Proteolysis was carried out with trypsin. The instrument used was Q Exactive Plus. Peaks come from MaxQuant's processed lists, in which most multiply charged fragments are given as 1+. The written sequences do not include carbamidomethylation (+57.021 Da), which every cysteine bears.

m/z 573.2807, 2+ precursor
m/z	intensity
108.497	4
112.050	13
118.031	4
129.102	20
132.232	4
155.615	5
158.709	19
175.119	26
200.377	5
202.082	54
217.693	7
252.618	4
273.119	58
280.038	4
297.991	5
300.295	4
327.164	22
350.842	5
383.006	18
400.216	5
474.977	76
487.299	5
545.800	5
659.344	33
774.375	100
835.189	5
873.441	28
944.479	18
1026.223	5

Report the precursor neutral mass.
The expression (m/z − 1.00728) × 2 evaluates to 1144.547 Da.

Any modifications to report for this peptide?
Negative.

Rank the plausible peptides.
SNAVDGDLQAR 0.99

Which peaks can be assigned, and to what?
y1: 175.119
b2: 202.082
b3: 273.119
y4: 487.299
y6: 659.344
y7: 774.375
y8: 873.441
y9: 944.479

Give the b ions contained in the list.
b2 and b3.

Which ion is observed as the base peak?
Identity of m/z 774.375: y7 - the last 7 residues (DGDLQAR), charge 1+.

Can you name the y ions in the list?
y1, y4, y6, y7, y8 and y9.

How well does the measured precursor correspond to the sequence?
Theory gives m/z 573.2809; the error is then -0.4 ppm.